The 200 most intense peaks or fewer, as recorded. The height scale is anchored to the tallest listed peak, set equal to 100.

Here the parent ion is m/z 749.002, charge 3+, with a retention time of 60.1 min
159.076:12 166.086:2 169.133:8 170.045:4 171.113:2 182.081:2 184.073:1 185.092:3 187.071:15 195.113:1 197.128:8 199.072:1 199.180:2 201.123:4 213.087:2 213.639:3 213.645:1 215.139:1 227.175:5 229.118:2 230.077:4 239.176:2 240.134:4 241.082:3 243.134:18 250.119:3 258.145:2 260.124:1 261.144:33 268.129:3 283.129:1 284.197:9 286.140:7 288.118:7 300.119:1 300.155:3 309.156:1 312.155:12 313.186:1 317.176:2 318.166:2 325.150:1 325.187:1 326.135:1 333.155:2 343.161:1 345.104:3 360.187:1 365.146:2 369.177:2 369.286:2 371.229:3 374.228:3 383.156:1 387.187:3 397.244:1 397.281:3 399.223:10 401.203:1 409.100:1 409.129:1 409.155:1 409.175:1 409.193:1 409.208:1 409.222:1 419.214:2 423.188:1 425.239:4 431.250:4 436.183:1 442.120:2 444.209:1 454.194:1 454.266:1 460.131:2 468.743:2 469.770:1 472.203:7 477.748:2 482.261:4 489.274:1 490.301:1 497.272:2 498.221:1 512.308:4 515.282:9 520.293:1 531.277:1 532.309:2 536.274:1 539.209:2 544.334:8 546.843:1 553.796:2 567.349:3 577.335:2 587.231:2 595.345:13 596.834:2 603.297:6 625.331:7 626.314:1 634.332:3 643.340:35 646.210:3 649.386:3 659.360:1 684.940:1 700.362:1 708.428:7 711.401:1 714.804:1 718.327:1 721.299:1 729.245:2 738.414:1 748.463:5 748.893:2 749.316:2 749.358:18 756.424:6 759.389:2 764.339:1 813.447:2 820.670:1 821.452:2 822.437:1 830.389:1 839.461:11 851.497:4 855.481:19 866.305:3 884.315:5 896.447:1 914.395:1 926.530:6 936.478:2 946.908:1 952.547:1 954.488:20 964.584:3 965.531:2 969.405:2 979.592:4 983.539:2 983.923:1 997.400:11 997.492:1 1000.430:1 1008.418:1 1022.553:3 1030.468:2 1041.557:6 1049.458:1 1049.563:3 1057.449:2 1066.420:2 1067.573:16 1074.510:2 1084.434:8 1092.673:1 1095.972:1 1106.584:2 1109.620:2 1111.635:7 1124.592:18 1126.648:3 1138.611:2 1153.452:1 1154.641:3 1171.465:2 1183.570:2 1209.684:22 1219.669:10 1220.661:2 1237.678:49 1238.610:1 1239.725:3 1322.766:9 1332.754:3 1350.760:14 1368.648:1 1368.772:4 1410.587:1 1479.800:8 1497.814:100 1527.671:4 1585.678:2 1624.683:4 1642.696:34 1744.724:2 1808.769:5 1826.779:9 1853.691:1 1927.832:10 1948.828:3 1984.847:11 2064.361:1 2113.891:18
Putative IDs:
1) GGDDDWTHLSSKEVDPSTGEL - very high, 99%
Calculated monoisotopic mass: 2243.9818 Da; Intensity explained: 26%; Bond coverage: 15 of 20; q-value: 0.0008; Order not shown by the fragments: G1-D3, T7-H8, K12-E13, P16-S17
Peak annotations: 230.077 [b3] | 243.134 [y2-H2O] | 261.144 [y2] | 268.129 [internal PST-H2O] | 286.140 [internal PST] | 288.118 [internal TGE] | 300.119 [internal DPS] | 300.155 [y3-H2O] | 312.155 [internal VDP] | 318.166 [y3] | 343.161 [internal PSTG] | 345.104 [b4] | 401.203 [y4-H2O] | 419.214 [y4] | 442.120 [b5-H2O] | 460.131 [b5] | 472.203 [internal PSTGE] | 603.297 [y6] | 646.210 [b6] | 714.804 [b13(2+)] | 718.327 [y7] | 729.245 [b7-H2O] | 764.339 [b14(2+)] | 866.305 [b8-H2O] | 884.315 [b8] | 969.405 [a9] | 983.923 [b19-H2O(2+)] | 997.400 [b9] | 1057.449 [b20(2+)] | 1066.420 [b10-H2O] | 1084.434 [b10] | 1153.452 [b11-H2O] | 1171.465 [b11] | 1410.587 [b13-H2O] | 1527.671 [b14] | 1624.683 [b15-H2O] | 1642.696 [b15] | 1808.769 [b17-H2O] | 1826.779 [b17] | 1927.832 [b18] | 1984.847 [b19] | 2113.891 [b20]

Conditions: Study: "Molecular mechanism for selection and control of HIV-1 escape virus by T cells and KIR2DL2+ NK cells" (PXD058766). The study covers Homo sapiens and Human immunodeficiency virus 1. The sample: strain: CD4.221-C*12:02; material: B lymphoblastoid cells; treatment: HIV-1 NL4-3 PolV472A infection; genotype: virus Pol V472A mutant; time: 3 days post infection; extract: HLA class I peptides (W6/32 immunoprecipitation); fraction: odd fraction pool. The analysis was done without digesting the sample with a protease. These spectra were measured on Q Exactive HF.